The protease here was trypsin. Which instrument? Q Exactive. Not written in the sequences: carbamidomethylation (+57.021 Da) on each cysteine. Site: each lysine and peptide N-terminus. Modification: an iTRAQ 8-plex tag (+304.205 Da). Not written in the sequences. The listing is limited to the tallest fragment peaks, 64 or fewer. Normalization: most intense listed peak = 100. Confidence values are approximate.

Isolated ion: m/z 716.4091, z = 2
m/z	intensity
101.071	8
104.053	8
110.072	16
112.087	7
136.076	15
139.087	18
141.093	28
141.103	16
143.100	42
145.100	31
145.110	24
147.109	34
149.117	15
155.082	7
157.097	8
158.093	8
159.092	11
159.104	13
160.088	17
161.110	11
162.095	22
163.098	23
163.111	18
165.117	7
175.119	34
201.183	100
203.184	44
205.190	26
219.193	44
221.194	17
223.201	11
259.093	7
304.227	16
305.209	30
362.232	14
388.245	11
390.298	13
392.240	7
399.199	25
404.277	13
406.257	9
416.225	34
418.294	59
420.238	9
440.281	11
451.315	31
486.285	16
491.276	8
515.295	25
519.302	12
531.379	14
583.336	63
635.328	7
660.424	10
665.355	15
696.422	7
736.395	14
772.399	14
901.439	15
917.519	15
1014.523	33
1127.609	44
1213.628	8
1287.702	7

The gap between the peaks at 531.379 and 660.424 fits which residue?
A residue mass of 129.043, that of glutamate (E), matches the observed gap of 129.045.

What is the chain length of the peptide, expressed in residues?
The peptide has 10 residues.

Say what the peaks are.
175.119 = y1; 416.225 = y4; 515.295 = y5; 772.399 = y7; 901.439 = y8; 1014.523 = y9; 418.294 = b1; 531.379 = b2; 660.424 = b3; 917.519 = b5; 158.093 = y1-NH3; 399.199 = y4-NH3; 390.298 = a1; 101.071 = imm(Q); 112.087 = imm(R-NH3)

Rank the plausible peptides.
- LLEQEVPGSR - 99%

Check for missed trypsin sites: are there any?
No site was missed.

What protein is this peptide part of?
EH domain-containing protein 2 (EHD2, Q9NZN4), residues 78 to 87.